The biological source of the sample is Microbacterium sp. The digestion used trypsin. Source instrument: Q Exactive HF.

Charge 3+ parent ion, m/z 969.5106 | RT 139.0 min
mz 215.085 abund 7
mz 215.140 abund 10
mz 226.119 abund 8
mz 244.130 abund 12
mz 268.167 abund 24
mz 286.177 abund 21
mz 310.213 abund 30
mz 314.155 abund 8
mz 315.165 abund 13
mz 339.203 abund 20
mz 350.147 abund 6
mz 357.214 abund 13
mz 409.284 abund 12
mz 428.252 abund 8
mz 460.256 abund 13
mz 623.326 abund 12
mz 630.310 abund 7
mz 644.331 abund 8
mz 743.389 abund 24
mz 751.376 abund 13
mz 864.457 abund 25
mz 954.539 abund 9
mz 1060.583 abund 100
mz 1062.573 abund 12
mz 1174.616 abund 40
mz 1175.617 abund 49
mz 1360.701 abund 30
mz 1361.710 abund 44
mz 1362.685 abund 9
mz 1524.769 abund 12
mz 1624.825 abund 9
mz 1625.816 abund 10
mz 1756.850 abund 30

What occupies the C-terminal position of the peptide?
Arginine, i.e. R.

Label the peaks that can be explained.
- 460.256: y4
- 623.326: y5
- 751.376: y6
- 864.457: y7
- 1060.583: y9
- 1174.616: y10
- 1360.701: y11
- 1624.825: y13
- 1361.710: y24^2+
- 286.177: b3
- 357.214: b4
- 428.252: b5
- 644.331: b7
- 743.389: b8
- 268.167: b3-H2O
- 339.203: b4-H2O
- 215.140: internal IT
- 226.119: internal TAA-H2O
- 244.130: internal TAA
- 310.213: internal PVL
- 409.284: internal VPVL
- 1175.617: y10 isotope
- 1625.816: y13 isotope

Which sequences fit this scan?
AITAATDVPVLVMTYWNPVLQYGIDR, near certain

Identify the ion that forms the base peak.
The m/z 1060.583 peak is y9, meaning the last 9 residues (PVLQYGIDR), charge 1+.

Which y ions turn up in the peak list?
y4, y5, y6, y7, y9, y10, y11, y13 and y24.

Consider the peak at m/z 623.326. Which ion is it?
That peak, m/z 623.326, is y5: the last 5 residues (YGIDR), charge 1+.

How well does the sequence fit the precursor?
The error is +1.8 ppm relative to the theoretical m/z of 969.5089.